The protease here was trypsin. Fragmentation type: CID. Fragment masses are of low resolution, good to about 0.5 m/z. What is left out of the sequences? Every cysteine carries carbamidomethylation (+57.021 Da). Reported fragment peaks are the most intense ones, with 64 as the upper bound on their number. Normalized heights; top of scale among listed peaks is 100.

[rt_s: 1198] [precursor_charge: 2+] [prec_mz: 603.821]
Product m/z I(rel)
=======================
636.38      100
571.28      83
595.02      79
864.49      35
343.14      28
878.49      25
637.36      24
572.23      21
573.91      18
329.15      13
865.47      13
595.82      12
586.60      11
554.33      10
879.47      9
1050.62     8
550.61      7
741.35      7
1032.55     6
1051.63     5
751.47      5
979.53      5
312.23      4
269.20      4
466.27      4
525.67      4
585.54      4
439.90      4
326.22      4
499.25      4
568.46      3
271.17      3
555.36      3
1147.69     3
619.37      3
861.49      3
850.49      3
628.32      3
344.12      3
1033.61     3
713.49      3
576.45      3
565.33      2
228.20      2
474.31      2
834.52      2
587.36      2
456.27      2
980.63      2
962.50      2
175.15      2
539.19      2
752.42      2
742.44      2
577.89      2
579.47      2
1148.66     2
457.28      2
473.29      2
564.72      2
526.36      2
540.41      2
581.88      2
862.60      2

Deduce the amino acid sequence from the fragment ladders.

Neutral precursor mass: 1205.627 Da, from m/z 603.821 at charge 2+.

The y series goes from the C-terminus, and its starting value is water plus a proton (19.018):
y1 175.15: +156.13 = R
y3 329.15: +154.00 = tentatively G + P, order unknown
y4 466.27: +137.12 = H
y5 579.47: +113.20 = L/I
y6 636.38: +56.91 = G
y7 751.47: +115.09 = D
y8 864.49: +113.02 = L/I
y9 979.53: +115.04 = D
y10 1050.62: +71.09 = A
From the end of the y ladder to the whole peptide (MH+): 156.01 = R

b ions, from the N-terminus, starting at a proton (1.007):
b2 228.20: +227.19 = tentatively A + R, or K/Q + V, or L/I + N, order unknown
b3 343.14: +114.94 = D
b4 456.27: +113.13 = L/I
b5 571.28: +115.01 = D
b6 628.32: +57.04 = G
b7 741.35: +113.03 = L/I
b8 878.49: +137.14 = H
Going from the last b ion to the whole peptide (MH+ minus water): 310.13 = tentatively F + Y, or M(+15.99) + Y, order unknown

Result: RADLDGLH<gap 154.00>R, incomplete where a mass is shown. Leu and Ile weigh the same, so both are written L.

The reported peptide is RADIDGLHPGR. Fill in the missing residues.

Gap 154.00 -> PG (154.074)
The peptide's calculated mass is 1205.627 Da.

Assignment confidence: confident, 99%
Labelled peaks:
  175.15 y1+
  329.15 y3+
  466.27 y4+
  579.47 y5+
  636.38 y6+
  751.47 y7+
  864.49 y8+
  979.53 y9+
  1050.62 y10+
  228.20 b2+
  343.14 b3+
  456.27 b4+
  571.28 b5+
  628.32 b6+
  741.35 b7+
  878.49 b8+
  312.23 y3-NH3+
  619.37 y6-NH3+
  962.50 y9-NH3+
  326.22 b3-NH3+
  554.33 b5-NH3+
  861.49 b8-NH3+
  850.49 a8+
  595.02 prec-H2O++
  555.36 b5-NH3+ isotope
  572.23 b5+ isotope
  637.36 y6+ isotope
  742.44 b7+ isotope
  752.42 y7+ isotope
  862.60 b8-NH3+ isotope
  865.47 y8+ isotope
  879.47 b8+ isotope
  980.63 y9+ isotope
  1051.63 y10+ isotope